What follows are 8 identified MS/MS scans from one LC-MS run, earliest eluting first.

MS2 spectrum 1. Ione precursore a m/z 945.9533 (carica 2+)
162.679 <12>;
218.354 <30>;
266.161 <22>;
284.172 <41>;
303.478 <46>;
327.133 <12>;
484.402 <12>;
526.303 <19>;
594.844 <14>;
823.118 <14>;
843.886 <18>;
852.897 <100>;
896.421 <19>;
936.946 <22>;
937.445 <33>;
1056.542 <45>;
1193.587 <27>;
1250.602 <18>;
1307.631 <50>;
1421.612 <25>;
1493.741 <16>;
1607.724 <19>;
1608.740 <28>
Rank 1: VSPDNAGGHSTVQDELHK
Confidence: high, 90%
Modifications: none
Calculated mass: 1889.8868 Da
Explained intensity: 72%
Protein: Ubiquitin thioesterase otubain-like (CG4968, Q9VL00)
Matched peaks:
162.679 <12> ?;
218.354 <30> ?;
266.161 <22> y2-H2O;
284.172 <41> y2;
303.478 <46> ?;
327.133 <12> ?;
484.402 <12> ?;
526.303 <19> y4;
594.844 <14> ?;
823.118 <14> ?;
843.886 <18> y16-H2O++;
852.897 <100> y16++;
896.421 <19> y17++;
936.946 <22> precursor-H2O++;
937.445 <33> precursor-NH3++;
1056.542 <45> y9;
1193.587 <27> y10;
1250.602 <18> y11;
1307.631 <50> y12;
1421.612 <25> ?;
1493.741 <16> ?;
1607.724 <19> b16;
1608.740 <28> b16 iso1

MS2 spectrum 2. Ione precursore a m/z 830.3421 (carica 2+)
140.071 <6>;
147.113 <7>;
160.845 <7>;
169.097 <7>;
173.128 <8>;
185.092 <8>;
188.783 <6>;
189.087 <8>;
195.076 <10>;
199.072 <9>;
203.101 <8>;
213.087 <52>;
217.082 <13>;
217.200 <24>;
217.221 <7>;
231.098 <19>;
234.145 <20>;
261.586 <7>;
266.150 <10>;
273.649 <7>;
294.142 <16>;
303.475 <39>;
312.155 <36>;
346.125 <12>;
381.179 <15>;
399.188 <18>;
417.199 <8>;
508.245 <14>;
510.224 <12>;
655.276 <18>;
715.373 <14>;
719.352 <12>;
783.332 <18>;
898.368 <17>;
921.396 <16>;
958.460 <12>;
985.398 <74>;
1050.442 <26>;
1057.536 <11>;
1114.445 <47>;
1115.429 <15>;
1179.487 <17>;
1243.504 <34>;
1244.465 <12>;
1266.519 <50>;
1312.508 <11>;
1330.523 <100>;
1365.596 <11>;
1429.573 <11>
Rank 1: ETVSEESDQM[+15.9949]C[+58.0055]LSK
Confidence: high, 90%
Protein: Eukaryotic translation elongation factor 2 (eEF2, P13060)
Matched peaks:
140.071 <6> ?;
147.113 <7> y1;
160.845 <7> ?;
169.097 <7> ?;
173.128 <8> ?;
185.092 <8> ?;
188.783 <6> ?;
189.087 <8> SE-CO internal;
195.076 <10> ?;
199.072 <9> SE-H2O internal;
203.101 <8> a2;
213.087 <52> b2-H2O;
217.082 <13> SE internal;
217.200 <24> ?;
217.221 <7> ?;
231.098 <19> b2;
234.145 <20> y2;
261.586 <7> ?;
266.150 <10> ?;
273.649 <7> ?;
294.142 <16> ?;
303.475 <39> ?;
312.155 <36> b3-H2O;
346.125 <12> SEE internal;
381.179 <15> ?;
399.188 <18> b4-H2O;
417.199 <8> b4;
508.245 <14> y4;
510.224 <12> ?;
655.276 <18> y5;
715.373 <14> ?;
719.352 <12> ?;
783.332 <18> y6;
898.368 <17> y7;
921.396 <16> y8-CH4SO;
958.460 <12> ?;
985.398 <74> y8;
1050.442 <26> y9-CH4SO;
1057.536 <11> ?;
1114.445 <47> y9;
1115.429 <15> ?;
1179.487 <17> y10-CH4SO;
1243.504 <34> y10;
1244.465 <12> ?;
1266.519 <50> y11-CH4SO;
1312.508 <11> y11-H2O;
1330.523 <100> y11;
1365.596 <11> ?;
1429.573 <11> y12

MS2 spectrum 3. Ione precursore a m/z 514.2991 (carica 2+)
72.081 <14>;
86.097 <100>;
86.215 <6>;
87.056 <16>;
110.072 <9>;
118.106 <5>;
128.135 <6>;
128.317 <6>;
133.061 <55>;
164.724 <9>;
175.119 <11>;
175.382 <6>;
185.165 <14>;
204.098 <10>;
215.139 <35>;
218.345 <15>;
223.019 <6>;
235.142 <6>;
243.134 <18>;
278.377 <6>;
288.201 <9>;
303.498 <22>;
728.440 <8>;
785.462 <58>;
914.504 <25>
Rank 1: IEGNVNLIR
Confidence: very high, 99%
Modifications: none
Calculated mass: 1026.5822 Da
Explained intensity: 62%
Protein: RE12890p (BcDNA:RE12890, Q8MZ22)
Matched peaks:
72.081 <14> immonium V;
86.097 <100> immonium L/I;
86.215 <6> ?;
87.056 <16> immonium N;
110.072 <9> ?;
118.106 <5> ?;
128.135 <6> ?;
128.317 <6> ?;
133.061 <55> ?;
164.724 <9> ?;
175.119 <11> y1;
175.382 <6> ?;
185.165 <14> ?;
204.098 <10> ?;
215.139 <35> a2;
218.345 <15> ?;
223.019 <6> ?;
235.142 <6> ?;
243.134 <18> b2;
278.377 <6> ?;
288.201 <9> y2;
303.498 <22> ?;
728.440 <8> y6;
785.462 <58> y7;
914.504 <25> y8

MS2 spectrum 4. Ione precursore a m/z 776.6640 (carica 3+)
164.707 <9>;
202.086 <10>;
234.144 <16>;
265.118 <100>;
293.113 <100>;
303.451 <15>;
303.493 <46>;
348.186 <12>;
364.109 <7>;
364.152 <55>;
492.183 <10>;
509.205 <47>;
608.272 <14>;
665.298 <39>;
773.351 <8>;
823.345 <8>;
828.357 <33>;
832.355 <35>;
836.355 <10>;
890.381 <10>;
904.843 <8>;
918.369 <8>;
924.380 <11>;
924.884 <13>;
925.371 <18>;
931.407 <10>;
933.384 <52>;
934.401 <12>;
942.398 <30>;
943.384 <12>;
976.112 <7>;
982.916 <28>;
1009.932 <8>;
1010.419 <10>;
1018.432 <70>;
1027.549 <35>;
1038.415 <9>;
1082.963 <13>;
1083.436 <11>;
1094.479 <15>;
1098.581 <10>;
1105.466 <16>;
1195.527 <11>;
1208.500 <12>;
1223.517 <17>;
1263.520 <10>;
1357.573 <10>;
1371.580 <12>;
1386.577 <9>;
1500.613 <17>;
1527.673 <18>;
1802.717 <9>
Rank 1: YEAVSDERDSAYNYGVC[+58.0055]NSK
Confidence: high, 90%
Matched peaks:
164.707 <9> ?;
202.086 <10> ?;
234.144 <16> y2;
265.118 <100> a2;
293.113 <100> b2;
303.451 <15> ?;
303.493 <46> ?;
348.186 <12> y3;
364.109 <7> ?;
364.152 <55> b3;
492.183 <10> y4-NH3;
509.205 <47> y4;
608.272 <14> y5;
665.298 <39> y6;
773.351 <8> ?;
823.345 <8> b14-H2O++;
828.357 <33> y7;
832.355 <35> b14++;
836.355 <10> ?;
890.381 <10> ?;
904.843 <8> ?;
918.369 <8> ?;
924.380 <11> y8-H2O;
924.884 <13> y16-NH3++;
925.371 <18> y8-NH3;
931.407 <10> ?;
933.384 <52> y16++;
934.401 <12> ?;
942.398 <30> y8;
943.384 <12> ?;
976.112 <7> ?;
982.916 <28> y17++;
1009.932 <8> y18-NH3++;
1010.419 <10> ?;
1018.432 <70> y18++;
1027.549 <35> ?;
1038.415 <9> ?;
1082.963 <13> y19++;
1083.436 <11> ?;
1094.479 <15> ?;
1098.581 <10> ?;
1105.466 <16> y9;
1195.527 <11> a11;
1208.500 <12> ?;
1223.517 <17> b11;
1263.520 <10> y11;
1357.573 <10> ?;
1371.580 <12> ?;
1386.577 <9> b12;
1500.613 <17> b13;
1527.673 <18> ?;
1802.717 <9> b16-NH3

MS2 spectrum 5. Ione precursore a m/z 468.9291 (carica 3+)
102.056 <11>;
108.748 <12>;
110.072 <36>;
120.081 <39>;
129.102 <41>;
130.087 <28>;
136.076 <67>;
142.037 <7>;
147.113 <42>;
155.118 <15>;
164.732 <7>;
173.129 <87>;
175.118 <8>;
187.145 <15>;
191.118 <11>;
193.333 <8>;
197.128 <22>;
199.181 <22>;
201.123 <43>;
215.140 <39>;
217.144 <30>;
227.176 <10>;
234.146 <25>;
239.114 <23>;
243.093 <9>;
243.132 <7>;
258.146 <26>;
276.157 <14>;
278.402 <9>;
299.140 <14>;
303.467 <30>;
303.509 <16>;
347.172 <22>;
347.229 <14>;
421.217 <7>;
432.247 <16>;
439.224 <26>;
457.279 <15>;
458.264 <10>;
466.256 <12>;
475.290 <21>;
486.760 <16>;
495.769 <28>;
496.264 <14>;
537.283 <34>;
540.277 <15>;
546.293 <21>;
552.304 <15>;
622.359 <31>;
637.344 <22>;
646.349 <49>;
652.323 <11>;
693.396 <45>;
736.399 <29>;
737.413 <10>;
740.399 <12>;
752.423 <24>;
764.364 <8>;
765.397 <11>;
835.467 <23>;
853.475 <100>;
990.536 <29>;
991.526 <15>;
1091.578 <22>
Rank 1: ISLTHTSLLYEK
Confidence: very high, 99%
Modifications: none
Calculated mass: 1403.7660 Da
Explained intensity: 62%
Protein: ALG-2 interacting protein X (ALiX, Q9VB05)
Matched peaks:
102.056 <11> immonium E;
108.748 <12> ?;
110.072 <36> immonium H;
120.081 <39> ?;
129.102 <41> y1-H2O;
130.087 <28> y1-NH3;
136.076 <67> immonium Y;
142.037 <7> ?;
147.113 <42> y1;
155.118 <15> ?;
164.732 <7> ?;
173.129 <87> a2;
175.118 <8> ?;
187.145 <15> LT-CO internal;
191.118 <11> ?;
193.333 <8> ?;
197.128 <22> LT-H2O internal;
199.181 <22> LL-CO internal;
201.123 <43> b2;
215.140 <39> LT internal;
217.144 <30> ?;
227.176 <10> LL internal;
234.146 <25> ?;
239.114 <23> TH internal;
243.093 <9> ?;
243.132 <7> ?;
258.146 <26> y2-H2O;
276.157 <14> y2;
278.402 <9> ?;
299.140 <14> ?;
303.467 <30> ?;
303.509 <16> ?;
347.172 <22> ?;
347.229 <14> ?;
421.217 <7> ?;
432.247 <16> ?;
439.224 <26> y3;
457.279 <15> ?;
458.264 <10> ?;
466.256 <12> ?;
475.290 <21> ?;
486.760 <16> y8-H2O++;
495.769 <28> y8++;
496.264 <14> ?;
537.283 <34> y9-H2O++;
540.277 <15> ?;
546.293 <21> y9++;
552.304 <15> ?;
622.359 <31> ?;
637.344 <22> y11-H2O++;
646.349 <49> y11++;
652.323 <11> ?;
693.396 <45> ?;
736.399 <29> ?;
737.413 <10> ?;
740.399 <12> b7;
752.423 <24> y6;
764.364 <8> ?;
765.397 <11> ?;
835.467 <23> b8-H2O;
853.475 <100> b8;
990.536 <29> y8;
991.526 <15> ?;
1091.578 <22> y9
Likely also present: ELAFQISK (2+, m/z 468.26): y2 234.146, y3 347.229, y4 475.290, y5 622.359, y6 693.396

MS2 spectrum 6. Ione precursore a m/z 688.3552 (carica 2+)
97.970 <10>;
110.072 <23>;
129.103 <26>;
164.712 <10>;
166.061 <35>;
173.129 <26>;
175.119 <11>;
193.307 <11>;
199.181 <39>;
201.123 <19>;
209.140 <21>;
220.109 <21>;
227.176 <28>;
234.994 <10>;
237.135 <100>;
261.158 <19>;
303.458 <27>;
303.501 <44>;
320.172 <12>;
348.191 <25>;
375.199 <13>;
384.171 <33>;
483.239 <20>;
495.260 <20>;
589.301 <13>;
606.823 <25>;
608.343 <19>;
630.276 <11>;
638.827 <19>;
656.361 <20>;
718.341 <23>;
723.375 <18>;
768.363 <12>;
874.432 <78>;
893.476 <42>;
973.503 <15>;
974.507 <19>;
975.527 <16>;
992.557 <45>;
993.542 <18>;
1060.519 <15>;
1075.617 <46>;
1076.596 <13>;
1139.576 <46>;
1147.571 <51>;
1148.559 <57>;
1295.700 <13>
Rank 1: VHM(ox)VGIDIFSNK
Confidence: very high, 99%
Modifications: oxidation on M3
Calculated mass: 1374.6966 Da
Explained intensity: 45%
Protein: Eukaryotic translation initiation factor 5A (eEF5, Q9GU68)
Matched peaks:
97.970 <10> ?;
110.072 <23> immonium H;
129.103 <26> y1-H2O;
164.712 <10> ?;
166.061 <35> ?;
173.129 <26> ?;
175.119 <11> ?;
193.307 <11> ?;
199.181 <39> ?;
201.123 <19> ?;
209.140 <21> a2;
220.109 <21> ?;
227.176 <28> ?;
234.994 <10> ?;
237.135 <100> b2;
261.158 <19> y2;
303.458 <27> ?;
303.501 <44> ?;
320.172 <12> b3-CH4SO;
348.191 <25> y3;
375.199 <13> ?;
384.171 <33> b3;
483.239 <20> b4;
495.260 <20> y4;
589.301 <13> ?;
606.823 <25> y11-CH4SO++;
608.343 <19> y5;
630.276 <11> ?;
638.827 <19> y11++;
656.361 <20> precursor-CH4SO++;
718.341 <23> ?;
723.375 <18> y6;
768.363 <12> b7;
874.432 <78> ?;
893.476 <42> y8;
973.503 <15> ?;
974.507 <19> ?;
975.527 <16> y9-NH3;
992.557 <45> y9;
993.542 <18> ?;
1060.519 <15> ?;
1075.617 <46> ?;
1076.596 <13> ?;
1139.576 <46> y10;
1147.571 <51> ?;
1148.559 <57> ?;
1295.700 <13> ?
Likely also present: ILSSVGVEVDAER (2+, m/z 687.37): y1 175.119, b2 227.176, y3 375.199, y5 589.301, y6 718.341, y8 874.432, y9 973.503, y11 1147.571

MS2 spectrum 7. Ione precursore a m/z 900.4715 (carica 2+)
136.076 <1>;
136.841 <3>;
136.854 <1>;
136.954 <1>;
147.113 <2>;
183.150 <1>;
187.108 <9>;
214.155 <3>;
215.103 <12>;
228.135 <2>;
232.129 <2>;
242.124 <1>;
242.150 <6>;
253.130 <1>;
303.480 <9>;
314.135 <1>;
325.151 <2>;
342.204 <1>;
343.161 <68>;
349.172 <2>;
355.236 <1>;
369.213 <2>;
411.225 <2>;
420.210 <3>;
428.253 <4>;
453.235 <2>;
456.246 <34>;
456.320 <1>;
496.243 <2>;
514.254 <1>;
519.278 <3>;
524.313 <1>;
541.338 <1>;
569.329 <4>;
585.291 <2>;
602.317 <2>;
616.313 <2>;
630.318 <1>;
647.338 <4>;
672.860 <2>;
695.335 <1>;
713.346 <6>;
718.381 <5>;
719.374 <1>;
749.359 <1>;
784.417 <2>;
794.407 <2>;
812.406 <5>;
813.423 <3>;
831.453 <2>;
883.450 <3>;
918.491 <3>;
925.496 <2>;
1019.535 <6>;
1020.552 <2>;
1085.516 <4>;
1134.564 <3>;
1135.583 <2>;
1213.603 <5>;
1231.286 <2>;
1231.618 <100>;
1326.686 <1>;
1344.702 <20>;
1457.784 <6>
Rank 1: DVQILPDTSLAQVASDK
Confidence: very high, 99%
Modifications: none
Calculated mass: 1798.9313 Da
Explained intensity: 81%
Protein: Protein dj-1beta (dj-1beta, Q9VA37)
Matched peaks:
136.076 <1> ?;
136.841 <3> ?;
136.854 <1> ?;
136.954 <1> ?;
147.113 <2> y1;
183.150 <1> ?;
187.108 <9> a2;
214.155 <3> QI-CO internal;
215.103 <12> b2;
228.135 <2> VQ internal;
232.129 <2> ?;
242.124 <1> ?;
242.150 <6> QI internal;
253.130 <1> ?;
303.480 <9> ?;
314.135 <1> PDT internal;
325.151 <2> b3-H2O;
342.204 <1> ?;
343.161 <68> b3;
349.172 <2> y3;
355.236 <1> QIL internal;
369.213 <2> ?;
411.225 <2> ?;
420.210 <3> y4;
428.253 <4> a4;
453.235 <2> ?;
456.246 <34> b4;
456.320 <1> ?;
496.243 <2> ?;
514.254 <1> PDTSL internal;
519.278 <3> y5;
524.313 <1> ?;
541.338 <1> a5;
569.329 <4> b5;
585.291 <2> PDTSLA internal;
602.317 <2> ?;
616.313 <2> y12++;
630.318 <1> ?;
647.338 <4> y6;
672.860 <2> y13++;
695.335 <1> ?;
713.346 <6> ?;
718.381 <5> ?;
719.374 <1> ?;
749.359 <1> ?;
784.417 <2> y15-H2O++;
794.407 <2> ?;
812.406 <5> ?;
813.423 <3> ?;
831.453 <2> y8;
883.450 <3> ?;
918.491 <3> y9;
925.496 <2> ?;
1019.535 <6> y10;
1020.552 <2> ?;
1085.516 <4> ?;
1134.564 <3> y11;
1135.583 <2> ?;
1213.603 <5> y12-H2O;
1231.286 <2> ?;
1231.618 <100> y12;
1326.686 <1> y13-H2O;
1344.702 <20> y13;
1457.784 <6> y14

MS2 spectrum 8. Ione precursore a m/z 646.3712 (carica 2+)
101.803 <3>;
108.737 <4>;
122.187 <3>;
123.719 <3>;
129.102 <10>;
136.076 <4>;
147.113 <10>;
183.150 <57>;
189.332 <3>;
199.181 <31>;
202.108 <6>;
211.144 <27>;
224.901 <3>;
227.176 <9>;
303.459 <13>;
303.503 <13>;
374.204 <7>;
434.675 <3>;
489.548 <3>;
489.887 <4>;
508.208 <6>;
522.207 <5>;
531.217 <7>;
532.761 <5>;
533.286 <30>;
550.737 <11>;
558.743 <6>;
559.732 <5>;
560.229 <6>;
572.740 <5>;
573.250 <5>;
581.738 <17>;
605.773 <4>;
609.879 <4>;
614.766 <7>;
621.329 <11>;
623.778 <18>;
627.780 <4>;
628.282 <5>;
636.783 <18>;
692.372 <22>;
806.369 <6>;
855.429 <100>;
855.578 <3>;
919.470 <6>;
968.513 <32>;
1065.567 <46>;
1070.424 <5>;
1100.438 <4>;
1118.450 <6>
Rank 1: LLPLYASC[+58.0055]LLK
Confidence: high, 90%
Protein: Secretory 24CD, isoform C (Sec24CD, M9PC99)
Matched peaks:
101.803 <3> ?;
108.737 <4> ?;
122.187 <3> ?;
123.719 <3> ?;
129.102 <10> y1-H2O;
136.076 <4> immonium Y;
147.113 <10> y1;
183.150 <57> LP-CO internal;
189.332 <3> ?;
199.181 <31> a2;
202.108 <6> ?;
211.144 <27> LP internal;
224.901 <3> ?;
227.176 <9> b2;
303.459 <13> ?;
303.503 <13> ?;
374.204 <7> ?;
434.675 <3> ?;
489.548 <3> ?;
489.887 <4> ?;
508.208 <6> ?;
522.207 <5> ?;
531.217 <7> ?;
532.761 <5> ?;
533.286 <30> y9++;
550.737 <11> ?;
558.743 <6> ?;
559.732 <5> ?;
560.229 <6> ?;
572.740 <5> ?;
573.250 <5> ?;
581.738 <17> ?;
605.773 <4> ?;
609.879 <4> ?;
614.766 <7> ?;
621.329 <11> y5;
623.778 <18> ?;
627.780 <4> ?;
628.282 <5> ?;
636.783 <18> ?;
692.372 <22> y6;
806.369 <6> ?;
855.429 <100> y7;
855.578 <3> ?;
919.470 <6> b8;
968.513 <32> y8;
1065.567 <46> y9;
1070.424 <5> ?;
1100.438 <4> ?;
1118.450 <6> ?

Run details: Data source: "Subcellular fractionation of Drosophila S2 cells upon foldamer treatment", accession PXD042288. The origin of the sample is Drosophila melanogaster. Experimental condition: material: cultured cells; medium: Schneider's Drosophila medium; time: 48 h. Proteins were digested with trypsin. Instrument: Q Exactive HF; fragmentation: HCD.